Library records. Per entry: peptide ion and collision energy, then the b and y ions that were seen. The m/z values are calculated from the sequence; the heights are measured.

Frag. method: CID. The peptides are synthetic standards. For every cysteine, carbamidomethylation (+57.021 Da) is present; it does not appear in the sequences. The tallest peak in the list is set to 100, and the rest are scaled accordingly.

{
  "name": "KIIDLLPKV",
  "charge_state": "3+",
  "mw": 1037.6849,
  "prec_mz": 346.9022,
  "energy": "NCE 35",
  "masses": [118.09, 172.12, 178.14, 228.66, 235.65, 242.19, 246.18, 285.20, 292.19, 343.23, 348.74, 355.27, 397.26, 399.26, 456.32, 461.31, 470.30, 569.40, 583.38, 684.43, 696.47],
  "heights": [1, 4, 1, 3, 1, 1, 9, 1, 2, 4, 1, 1, 1, 1, 7, 1, 7, 1, 100, 1, 2],
  "ann": ["y1", "y3^2", "b3^2", "y4^2", "b4^2", "b2", "y2", "y5^2", "b5^2", "y3", "b6^2", "b3", "b7^2", "y7^2", "y4", "b8^2", "b4", "y5", "b5", "y6", "b6"]
}

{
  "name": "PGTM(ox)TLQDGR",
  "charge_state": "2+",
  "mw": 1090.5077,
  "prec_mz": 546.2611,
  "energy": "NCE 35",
  "masses": [155.08, 175.12, 232.14, 256.13, 345.18, 347.17, 403.16, 418.70, 469.22, 475.23, 497.73, 504.21, 588.31, 617.30, 689.36, 745.35, 836.39, 860.38, 917.40, 937.44, 994.46],
  "heights": [1, 2, 100, 7, 1, 16, 11, 2, 8, 25, 3, 4, 20, 5, 35, 7, 13, 100, 1, 8, 14],
  "ann": ["b2", "y1", "y2", "b3", "y6^2", "y3", "b4", "y7^2", "y8^2", "y4", "y9^2", "b5", "y5", "b6", "y6", "b7", "y7", "b8", "b9", "y8", "y9"]
}

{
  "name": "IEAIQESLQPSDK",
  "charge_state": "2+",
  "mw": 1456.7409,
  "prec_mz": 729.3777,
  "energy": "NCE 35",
  "masses": [243.13, 262.14, 314.17, 344.19, 349.17, 427.26, 446.22, 452.22, 516.25, 555.31, 572.80, 574.28, 608.31, 672.84, 684.36, 687.37, 771.39, 774.40, 884.47, 903.44, 1012.53, 1031.50, 1109.58, 1144.58, 1196.62, 1215.62, 1311.64, 1344.66],
  "heights": [6, 2, 10, 1, 3, 5, 100, 1, 1, 6, 1, 15, 3, 2, 7, 8, 5, 20, 18, 23, 72, 31, 1, 7, 2, 15, 2, 1],
  "ann": ["b2", "y2", "b3", "y6^2", "y3", "b4", "y4", "y8^2", "y9^2", "b5", "y10^2", "y5", "y11^2", "y12^2", "b6", "y6", "b7", "y7", "b8", "y8", "b9", "y9", "b10", "y10", "b11", "y11", "b12", "y12"]
}

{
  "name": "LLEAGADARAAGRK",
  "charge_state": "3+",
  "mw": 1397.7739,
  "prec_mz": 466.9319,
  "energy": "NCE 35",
  "masses": [147.11, 152.11, 216.14, 227.18, 251.66, 303.21, 329.71, 356.22, 360.24, 365.23, 422.74, 427.26, 431.27, 449.24, 458.26, 484.28, 486.77, 502.31, 520.28, 522.29, 548.79, 555.31, 586.81, 626.84, 643.35, 658.41, 670.34, 729.45, 741.38, 844.47, 897.48, 968.52],
  "heights": [1, 1, 1, 12, 1, 1, 1, 3, 1, 9, 2, 3, 1, 1, 3, 1, 11, 1, 1, 15, 1, 1, 100, 1, 7, 1, 2, 1, 1, 1, 1, 1],
  "ann": ["y1", "y2^2", "y4^2", "b2", "y5^2", "y2", "y6^2", "b3", "y3", "y7^2", "y8^2", "b4", "y4", "b9^2", "y9^2", "b5", "y10^2", "y5", "b11^2", "y11^2", "b12^2", "b6", "y12^2", "b13^2", "y13^2", "y6", "b7", "y7", "b8", "y8", "b9", "b10"]
}

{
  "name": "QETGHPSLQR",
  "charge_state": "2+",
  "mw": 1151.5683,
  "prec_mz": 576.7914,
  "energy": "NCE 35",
  "masses": [175.12, 258.11, 277.12, 300.68, 303.18, 359.16, 369.16, 369.21, 416.18, 416.26, 425.71, 448.24, 489.74, 503.29, 512.76, 553.24, 600.35, 650.29, 737.32, 737.41, 794.43, 850.41, 895.47, 978.46, 1024.52],
  "heights": [2, 4, 1, 1, 4, 2, 4, 4, 4, 4, 1, 24, 1, 11, 8, 29, 100, 2, 6, 6, 8, 4, 17, 4, 2],
  "ann": ["y1", "b2", "b5^2", "y5^2", "y2", "b3", "b7^2", "y6^2", "b4", "y3", "b8^2", "y8^2", "b9^2", "y4", "y9^2", "b5", "y5", "b6", "b7", "y6", "y7", "b8", "y8", "b9", "y9"]
}

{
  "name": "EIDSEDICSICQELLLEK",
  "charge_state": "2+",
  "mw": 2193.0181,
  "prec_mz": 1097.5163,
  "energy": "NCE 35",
  "masses": [358.16, 389.24, 445.19, 502.32, 573.32, 574.24, 615.41, 689.26, 696.85, 744.45, 753.39, 802.35, 872.51, 875.42, 918.94, 962.38, 976.45, 1032.54, 1049.41, 1145.62, 1162.49, 1232.66, 1322.52, 1392.69, 1450.58, 1505.77, 1579.63, 1620.80, 1692.71, 1749.84, 1805.79, 1836.87, 1918.88, 1951.90],
  "heights": [1, 11, 2, 9, 1, 4, 8, 10, 1, 6, 1, 17, 11, 2, 5, 15, 4, 81, 9, 20, 13, 60, 3, 100, 5, 18, 5, 20, 7, 3, 13, 3, 8, 1],
  "ann": ["b3", "y3", "b4", "y4", "y9^2", "b5", "y5", "b6", "y11^2", "y6", "y12^2", "b7", "y7", "y14^2", "y15^2", "b8", "y16^2", "y8", "b9", "y9", "b10", "y10", "b11", "y11", "b12", "y12", "b13", "y13", "b14", "y14", "b15", "y15", "b16", "y16"]
}

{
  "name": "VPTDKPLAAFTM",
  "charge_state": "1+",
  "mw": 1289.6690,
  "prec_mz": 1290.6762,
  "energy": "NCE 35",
  "masses": [398.17, 413.20, 540.25, 541.30, 638.35, 653.33, 750.39, 751.43, 822.47, 878.48, 893.51, 993.51, 1040.58, 1094.56, 1141.63, 1191.61],
  "heights": [1, 3, 1, 9, 3, 1, 43, 20, 38, 34, 64, 11, 100, 19, 73, 11],
  "ann": ["y3", "b4", "y5", "b5", "b6", "y6", "y7", "b7", "b8", "y8", "b9", "y9", "b10", "y10", "b11", "y11"]
}